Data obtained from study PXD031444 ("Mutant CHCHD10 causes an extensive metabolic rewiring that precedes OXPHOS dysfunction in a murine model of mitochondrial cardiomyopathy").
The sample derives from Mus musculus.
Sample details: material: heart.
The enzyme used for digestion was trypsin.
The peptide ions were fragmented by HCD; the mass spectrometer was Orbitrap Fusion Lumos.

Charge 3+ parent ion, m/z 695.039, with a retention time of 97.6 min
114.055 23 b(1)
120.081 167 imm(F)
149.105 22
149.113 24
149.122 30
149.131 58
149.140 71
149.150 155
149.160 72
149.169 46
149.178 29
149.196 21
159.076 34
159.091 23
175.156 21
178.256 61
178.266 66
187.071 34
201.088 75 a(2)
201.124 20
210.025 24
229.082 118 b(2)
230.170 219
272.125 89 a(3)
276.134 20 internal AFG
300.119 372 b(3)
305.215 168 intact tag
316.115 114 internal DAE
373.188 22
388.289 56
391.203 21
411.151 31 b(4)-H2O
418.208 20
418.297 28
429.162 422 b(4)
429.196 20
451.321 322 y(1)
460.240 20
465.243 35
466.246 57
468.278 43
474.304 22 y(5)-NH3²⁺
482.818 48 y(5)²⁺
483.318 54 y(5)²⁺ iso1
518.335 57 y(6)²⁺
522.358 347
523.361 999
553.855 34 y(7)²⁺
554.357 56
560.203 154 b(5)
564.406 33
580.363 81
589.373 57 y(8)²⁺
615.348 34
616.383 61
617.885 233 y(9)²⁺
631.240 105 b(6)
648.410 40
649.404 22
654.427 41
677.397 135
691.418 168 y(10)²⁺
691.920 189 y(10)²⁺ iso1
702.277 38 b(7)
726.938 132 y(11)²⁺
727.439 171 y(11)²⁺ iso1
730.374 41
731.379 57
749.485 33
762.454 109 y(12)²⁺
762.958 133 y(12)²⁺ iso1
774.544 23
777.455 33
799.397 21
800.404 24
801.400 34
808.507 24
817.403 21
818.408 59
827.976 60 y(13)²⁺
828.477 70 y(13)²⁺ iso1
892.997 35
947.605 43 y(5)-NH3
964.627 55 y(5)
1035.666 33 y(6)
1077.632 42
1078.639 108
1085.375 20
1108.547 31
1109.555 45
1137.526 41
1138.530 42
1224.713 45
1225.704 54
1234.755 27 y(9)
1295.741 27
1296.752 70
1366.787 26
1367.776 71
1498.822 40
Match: [Acetyl]-ADAEMAAFGAAAPFLRK[TMTpro]
Certainty: confident, 98%
Modifications: acetylation on the N-terminus and a TMTpro tag on K17
Elemental formula: C88[13C]7H148N22[15N]2O26S
Calculated mass: 2082.0893 Da
Intensity explained: 48%
Bonds covered: 13 of 16
Source protein: Myosin-7 (Myh7, Q91Z83)
Measured neutral mass: 2082.095 Da
Order taken from the database: P13-R16